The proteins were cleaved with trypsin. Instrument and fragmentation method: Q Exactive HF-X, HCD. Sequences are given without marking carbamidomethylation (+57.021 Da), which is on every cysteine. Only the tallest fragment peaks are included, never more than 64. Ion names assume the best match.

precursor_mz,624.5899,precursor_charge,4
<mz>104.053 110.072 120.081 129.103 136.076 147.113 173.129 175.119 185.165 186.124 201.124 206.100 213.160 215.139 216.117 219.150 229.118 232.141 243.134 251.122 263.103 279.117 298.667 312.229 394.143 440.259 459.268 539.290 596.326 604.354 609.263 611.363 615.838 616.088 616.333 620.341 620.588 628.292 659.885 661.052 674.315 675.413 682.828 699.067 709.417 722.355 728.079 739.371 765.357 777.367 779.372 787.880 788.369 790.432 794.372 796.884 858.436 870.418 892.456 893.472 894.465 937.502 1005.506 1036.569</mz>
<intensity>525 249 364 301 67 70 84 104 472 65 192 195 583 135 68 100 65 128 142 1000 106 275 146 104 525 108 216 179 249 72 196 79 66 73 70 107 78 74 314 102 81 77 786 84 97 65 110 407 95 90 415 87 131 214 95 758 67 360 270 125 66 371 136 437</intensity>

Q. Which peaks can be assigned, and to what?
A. [(659.885, "y12^2"), (596.326, "y5"), (110.072, "Imm-H"), (459.268, "y4"), (298.667, "y5^2"), (728.079, "y20^3"), (440.259, "y12^3"), (620.341, "precursor-17^4"), (175.119, "y1"), (661.052, "y18^3"), (709.417, "y6"), (699.067, "y19^3"), (611.363, "y11^2"), (620.588, "precursor-17^4 iso1"), (628.292, "b6"), (604.354, "y16^3")]

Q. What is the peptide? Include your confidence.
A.
#1 (pyro)-QTTSNLGHLNKPSIQALIHGLNR (prob. 90%)

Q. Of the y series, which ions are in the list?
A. y1, y4, y5, y6, y11, y12, y16, y18, y19 and y20.